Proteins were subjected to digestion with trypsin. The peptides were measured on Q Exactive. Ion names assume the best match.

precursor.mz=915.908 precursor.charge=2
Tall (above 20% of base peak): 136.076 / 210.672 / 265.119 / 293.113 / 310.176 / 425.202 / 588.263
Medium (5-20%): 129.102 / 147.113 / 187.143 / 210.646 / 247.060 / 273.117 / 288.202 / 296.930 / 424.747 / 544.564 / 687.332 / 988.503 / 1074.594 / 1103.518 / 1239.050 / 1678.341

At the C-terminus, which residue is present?
Lysine, K.

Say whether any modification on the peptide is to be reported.
The answer is no.

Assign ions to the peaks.
136.076 (imm(Y)) | 265.119 (a2) | 293.113 (b2) | 310.176 (y2) | 588.263 (y4) | 425.202 (y3) | 147.113 (y1) | 1103.518 (y9) | 129.102 (y1-H2O) | 687.332 (y5) | 988.503 (y8) | 273.117 (internal TNG)

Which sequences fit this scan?
#1 YETNGYDTSIVYDYK (99%)

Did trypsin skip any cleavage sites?
Missed cleavages: none.

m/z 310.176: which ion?
The peak at m/z 310.176 is assigned to y2, which represents the last 2 residues (YK), charge 1+.

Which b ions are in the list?
b2.

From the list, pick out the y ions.
y1, y2, y3, y4, y5, y8 and y9.